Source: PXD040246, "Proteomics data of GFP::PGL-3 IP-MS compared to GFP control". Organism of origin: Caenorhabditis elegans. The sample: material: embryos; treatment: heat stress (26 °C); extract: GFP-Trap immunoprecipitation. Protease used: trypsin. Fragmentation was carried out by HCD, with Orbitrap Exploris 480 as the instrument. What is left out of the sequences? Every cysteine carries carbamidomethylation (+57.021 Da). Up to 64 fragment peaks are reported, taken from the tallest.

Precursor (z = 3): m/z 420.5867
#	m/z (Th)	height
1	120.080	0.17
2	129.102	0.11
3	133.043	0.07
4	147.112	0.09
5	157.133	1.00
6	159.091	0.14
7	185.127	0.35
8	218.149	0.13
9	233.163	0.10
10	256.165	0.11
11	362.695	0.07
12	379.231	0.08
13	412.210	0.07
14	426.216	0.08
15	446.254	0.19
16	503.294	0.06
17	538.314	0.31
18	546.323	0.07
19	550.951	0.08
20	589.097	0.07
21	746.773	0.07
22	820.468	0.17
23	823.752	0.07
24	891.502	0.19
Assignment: AIALALFRGEAK (99%)
Modifications: none | Formula: C58H98N16O15 | Precursor error: -1.2 ppm | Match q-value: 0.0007 | From protein: DNA replication licensing factor MCM2 (mcm-2, Q9XXI9) | Precursor neutral mass: 1258.738 Da | Order not shown by the fragments: A1-I2, L6-E10
Explained peaks: 120.080: F immonium, 129.102: y1-H2O+, 147.112: y1+, 157.133: a2+, 185.127: b2+, 218.149: y2+, 256.165: b3+, 446.254: y8++, 538.314: y10++, 820.468: y7+, 891.502: y8+